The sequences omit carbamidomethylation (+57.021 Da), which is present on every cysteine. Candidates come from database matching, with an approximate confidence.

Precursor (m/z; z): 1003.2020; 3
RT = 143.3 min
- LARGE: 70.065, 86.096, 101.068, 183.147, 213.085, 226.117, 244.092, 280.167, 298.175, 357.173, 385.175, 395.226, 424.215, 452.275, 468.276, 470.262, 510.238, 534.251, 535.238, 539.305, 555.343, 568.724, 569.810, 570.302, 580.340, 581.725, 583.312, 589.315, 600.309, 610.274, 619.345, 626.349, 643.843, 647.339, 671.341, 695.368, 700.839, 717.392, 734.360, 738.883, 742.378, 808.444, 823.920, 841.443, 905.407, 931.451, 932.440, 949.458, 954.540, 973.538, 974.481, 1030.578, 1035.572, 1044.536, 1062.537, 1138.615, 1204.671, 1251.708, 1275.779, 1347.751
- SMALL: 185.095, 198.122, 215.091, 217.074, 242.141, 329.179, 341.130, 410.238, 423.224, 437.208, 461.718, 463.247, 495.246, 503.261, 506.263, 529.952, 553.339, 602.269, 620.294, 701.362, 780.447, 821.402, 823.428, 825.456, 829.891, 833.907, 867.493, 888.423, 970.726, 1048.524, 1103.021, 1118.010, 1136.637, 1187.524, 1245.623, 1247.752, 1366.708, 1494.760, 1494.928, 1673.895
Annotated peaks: [(70.07, "P immonium"), (86.10, "L/I immonium"), (198.12, "internal-PQ-CO"), (213.09, "internal-PD"), (226.12, "internal-PQ"), (244.09, "internal-QD"), (298.18, "internal-PLS"), (329.18, "internal-NTI"), (357.17, "internal-LQD"), (423.22, "internal-LPDP"), (437.21, "b4"), (468.28, "internal-PSLVA"), (503.26, "y4"), (534.25, "b5"), (569.81, "y11++"), (580.34, "internal-PQLLQ"), (600.31, "y5"), (619.35, "a6"), (626.35, "y12++"), (647.34, "b6"), (671.34, "y6"), (695.37, "internal-PQLLQD"), (734.36, "b7"), (738.88, "y14-H2O++"), (742.38, "y7"), (823.43, "y8-H2O"), (841.44, "y8"), (931.45, "b9-H2O"), (932.44, "b9-NH3"), (949.46, "b9"), (954.54, "y9"), (973.54, "y18++"), (1044.54, "b10-H2O"), (1062.54, "b10"), (1138.62, "y11"), (1251.71, "y12"), (1366.71, "y13"), (1494.76, "y14")]
Likeliest peptide: (pyro)-QLPDPLSNTIPQLLQDLPSLVAAPEQAR
Match confidence: 99%
Formula: C134H219N35O43; Error: -6.1 ppm; Cleavages seen: 16 of 27; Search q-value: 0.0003

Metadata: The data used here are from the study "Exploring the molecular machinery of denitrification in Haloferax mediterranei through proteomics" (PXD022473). Source organism: Haloferax mediterranei ATCC 33500. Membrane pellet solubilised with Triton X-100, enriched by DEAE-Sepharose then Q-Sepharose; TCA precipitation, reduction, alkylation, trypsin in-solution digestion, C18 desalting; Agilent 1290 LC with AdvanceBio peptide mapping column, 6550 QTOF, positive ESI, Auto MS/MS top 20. Sample conditions: strain: R-4 (ATCC 33500); material: membrane fraction (detergent micelles); genotype: wild type; treatment: anaerobic with 50 mM nitrate (denitrifying); time: 6 days anaerobic incubation; medium: 20% salt water with 0.5% yeast extract; extract: Triton X-100 solubilised membrane proteins; method: reversed-phase peptide LC, positive ESI QTOF, Auto MS/MS. Proteolysis was carried out with trypsin. Method used for fragmentation: CID.